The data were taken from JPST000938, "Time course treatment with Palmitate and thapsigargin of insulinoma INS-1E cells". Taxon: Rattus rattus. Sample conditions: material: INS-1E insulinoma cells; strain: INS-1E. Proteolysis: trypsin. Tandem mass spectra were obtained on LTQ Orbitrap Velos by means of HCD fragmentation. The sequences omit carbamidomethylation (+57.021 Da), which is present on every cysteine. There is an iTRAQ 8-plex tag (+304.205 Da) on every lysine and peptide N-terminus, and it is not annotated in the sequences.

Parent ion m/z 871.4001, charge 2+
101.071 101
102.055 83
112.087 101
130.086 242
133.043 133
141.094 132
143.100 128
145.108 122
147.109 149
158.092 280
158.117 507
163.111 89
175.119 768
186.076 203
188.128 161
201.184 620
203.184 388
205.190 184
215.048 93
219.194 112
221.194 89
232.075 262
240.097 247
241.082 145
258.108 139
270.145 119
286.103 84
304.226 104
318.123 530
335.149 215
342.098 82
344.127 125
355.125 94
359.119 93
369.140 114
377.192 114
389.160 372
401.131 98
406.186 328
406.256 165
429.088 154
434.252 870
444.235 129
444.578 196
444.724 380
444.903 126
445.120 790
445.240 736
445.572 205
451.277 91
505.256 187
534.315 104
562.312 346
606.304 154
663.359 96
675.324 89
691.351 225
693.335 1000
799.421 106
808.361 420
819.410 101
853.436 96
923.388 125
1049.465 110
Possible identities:
* EQEQDDSTVACR | 0.99
Mods: only the fixed ones
Chemical formula: C61[13C]7H112N21[15N]O29S
Precursor mass error: -2.0 ppm
Backbone bonds with an ion: 11 of 11
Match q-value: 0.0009
Measured neutral mass: 1740.786 Da
Residues whose order the peaks leave open: none
Peaks accounted for: 101.071 imm Q, 102.055 imm E, 112.087 imm R-NH3, 133.043 imm C(cam), 158.092 y1-NH3, 175.119 y1, 232.075 internal AC, 240.097 internal QE-H2O, 258.108 internal QE, 318.123 y2-NH3, 335.149 y2, 359.119 internal QDD, 389.160 y3-NH3, 406.186 y3, 406.256 a1, 434.252 b1, 505.256 y4, 534.315 a2, 562.312 b2, 606.304 y5, 663.359 a3, 675.324 y6-H2O, 691.351 b3, 693.335 y6, 808.361 y7, 819.410 b4, 923.388 y8, 1049.465 b6